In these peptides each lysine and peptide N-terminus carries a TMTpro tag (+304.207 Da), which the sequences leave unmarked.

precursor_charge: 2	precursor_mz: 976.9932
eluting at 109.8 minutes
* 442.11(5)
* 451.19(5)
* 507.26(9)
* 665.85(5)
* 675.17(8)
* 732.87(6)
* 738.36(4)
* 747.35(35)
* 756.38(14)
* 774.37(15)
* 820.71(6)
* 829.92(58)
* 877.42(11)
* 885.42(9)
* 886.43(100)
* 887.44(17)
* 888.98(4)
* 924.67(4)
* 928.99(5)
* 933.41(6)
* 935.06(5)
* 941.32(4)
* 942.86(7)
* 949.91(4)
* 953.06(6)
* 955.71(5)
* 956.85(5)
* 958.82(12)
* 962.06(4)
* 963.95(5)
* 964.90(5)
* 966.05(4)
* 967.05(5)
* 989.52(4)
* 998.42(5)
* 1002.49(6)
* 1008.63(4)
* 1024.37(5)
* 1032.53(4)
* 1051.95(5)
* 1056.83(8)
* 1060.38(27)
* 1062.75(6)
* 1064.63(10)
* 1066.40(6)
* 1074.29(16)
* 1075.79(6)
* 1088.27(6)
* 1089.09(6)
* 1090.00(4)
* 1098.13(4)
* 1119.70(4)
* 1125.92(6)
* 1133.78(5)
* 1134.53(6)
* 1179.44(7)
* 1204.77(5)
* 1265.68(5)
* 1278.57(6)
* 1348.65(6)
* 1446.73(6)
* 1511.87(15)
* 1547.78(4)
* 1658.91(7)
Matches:
1. TTPAVLDSDGSYFLY (prob. 0.99)
PTMs: only the fixed ones
Calculated mass: 1951.9740 Da
Share of listed intensity explained: 19%
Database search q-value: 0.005
Neutral mass: 1951.972 Da
Peptide ends: one end was not made by the enzyme
Stretches of unproven order: P3-A4, S8-D9, G10-S11, L14-Y15
Peaks accounted for: 442.11: y3 +FLY | 1066.40: y9 | 1179.44: y10 +L | 1278.57: y11 +V | 1446.73: y13 +PA | 1547.78: y14 +T | 507.26: b2 +TT | 774.37: b5 +PAV | 1002.49: b7 +LD | 1204.77: b9 +SD | 1348.65: b11 +GS | 1511.87: b12 +Y | 1658.91: b13 +F | 933.41: y8-18 | 756.38: b5-18

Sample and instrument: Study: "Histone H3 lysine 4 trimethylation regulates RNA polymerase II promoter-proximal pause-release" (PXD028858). This one is from Mus musculus. Cell lysates immunoprecipitated with anti-RNAPII (8WG16) or IgG, on-bead trypsin/LysC digestion, TMTpro labelling, pooled, high-pH reversed-phase fractionation into 4 fractions plus unfractionated; nanoAcquity LC on Orbitrap Fusion Lumos. Sample details: strain: E14 embryonic stem cells, DPY30-mAID; material: cells; extract: immunoprecipitate; mixed conditions: vehicle (DMSO) 0 h and auxin 8 h; anti-RNA polymerase II and IgG control pull-downs. Peptides were produced with trypsin as the protease. The spectra come from Orbitrap Fusion Lumos, and fragmentation was by CID. Fragment tolerance: 0.5 m/z.